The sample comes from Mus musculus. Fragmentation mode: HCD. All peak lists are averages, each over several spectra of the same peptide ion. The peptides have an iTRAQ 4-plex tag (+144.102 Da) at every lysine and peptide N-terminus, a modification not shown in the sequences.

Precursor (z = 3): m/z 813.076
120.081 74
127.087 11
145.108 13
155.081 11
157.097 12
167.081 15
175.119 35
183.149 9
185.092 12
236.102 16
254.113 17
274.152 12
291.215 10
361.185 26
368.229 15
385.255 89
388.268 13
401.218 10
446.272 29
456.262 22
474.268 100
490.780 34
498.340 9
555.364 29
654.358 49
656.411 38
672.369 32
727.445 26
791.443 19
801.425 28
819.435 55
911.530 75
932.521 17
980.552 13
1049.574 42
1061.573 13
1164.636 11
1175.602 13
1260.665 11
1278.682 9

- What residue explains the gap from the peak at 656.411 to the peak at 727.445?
  gap=71.034; residue=alanine (A); residue mass=71.037

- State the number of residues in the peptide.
  22 amino acid residues.

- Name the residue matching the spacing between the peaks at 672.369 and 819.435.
  Between the peaks lies a gap of 147.066, matching phenylalanine (F), for which the residue mass is 147.068.

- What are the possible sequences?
  ESLPTFLEGGPSS[Phospho]PSATGLPLR (0.95)

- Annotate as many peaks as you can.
  120.081: imm. F
127.087: int. GP-CO
145.108: cleaved tag
155.081: int. GP
157.097: int. PS-CO
167.081: int. PS-H2O
175.119: y1
185.092: int. PS
274.152: b1
361.185: b2
368.229: y3-NH3
385.255: y3
446.272: a3
474.268: b3
490.780: y10-H3PO4^2
498.340: y4
555.364: y5
654.358: b5-H2O
656.411: y6
672.369: b5
727.445: y7
791.443: a6
801.425: b6-H2O
819.435: b6
911.530: y9
932.521: b7
980.552: y10-H3PO4
1061.573: b8
1164.636: y12-H3PO4
1175.602: b10
1278.682: y14-H3PO4

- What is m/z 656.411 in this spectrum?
  m/z 656.411 is due to y6, that is, the last 6 residues (TGLPLR), charge 1+.